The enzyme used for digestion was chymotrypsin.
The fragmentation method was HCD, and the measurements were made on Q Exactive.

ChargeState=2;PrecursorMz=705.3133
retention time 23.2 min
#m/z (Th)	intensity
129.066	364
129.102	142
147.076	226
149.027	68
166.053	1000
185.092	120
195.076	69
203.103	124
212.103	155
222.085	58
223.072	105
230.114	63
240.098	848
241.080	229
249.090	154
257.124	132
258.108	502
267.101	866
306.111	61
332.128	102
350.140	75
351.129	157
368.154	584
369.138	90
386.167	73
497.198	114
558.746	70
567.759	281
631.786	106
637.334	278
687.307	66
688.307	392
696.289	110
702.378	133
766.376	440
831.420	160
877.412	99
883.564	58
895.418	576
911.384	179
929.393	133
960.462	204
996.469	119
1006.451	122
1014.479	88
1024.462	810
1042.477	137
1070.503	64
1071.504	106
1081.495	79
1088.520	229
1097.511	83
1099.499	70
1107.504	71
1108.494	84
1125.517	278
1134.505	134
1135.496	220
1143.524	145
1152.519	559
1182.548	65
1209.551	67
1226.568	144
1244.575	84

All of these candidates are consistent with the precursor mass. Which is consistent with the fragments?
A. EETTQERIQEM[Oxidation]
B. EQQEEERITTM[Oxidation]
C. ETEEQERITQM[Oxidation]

Option B: EQQEEERITTM[Oxidation]. Matched b and y ions: 2 for A, 13 for B and 2 for C.

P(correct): 99%
Matched peaks: 166.053 [y(1)+], 267.101 [y(2)+], 637.334 [y(5)+], 766.376 [y(6)+], 895.418 [y(7)+], 1024.462 [y(8)+], 1152.519 [y(9)+], 258.108 [b(2)+], 386.167 [b(3)+], 929.393 [b(7)+], 1042.477 [b(8)+], 1143.524 [b(9)+], 1244.575 [b(10)+], 203.103 [y(2)-CH4SO+], 249.090 [y(2)-H2O+], 350.140 [y(3)-H2O+], 702.378 [y(6)-CH4SO+], 831.420 [y(7)-CH4SO+], 877.412 [y(7)-H2O+], 960.462 [y(8)-CH4SO+], 1006.451 [y(8)-H2O+], 1088.520 [y(9)-CH4SO+], 1134.505 [y(9)-H2O+], 1135.496 [y(9)-NH3+], 567.759 [y(9)-H2O++], 631.786 [y(10)-H2O++], 240.098 [b(2)-H2O+], 241.080 [b(2)-NH3+], 369.138 [b(3)-NH3+], 497.198 [b(4)-H2O+], 911.384 [b(7)-H2O+], 1125.517 [b(9)-H2O+], 1226.568 [b(10)-H2O+], 230.114 [a(2)+], 1014.479 [a(8)+], 257.124 [internal QQ]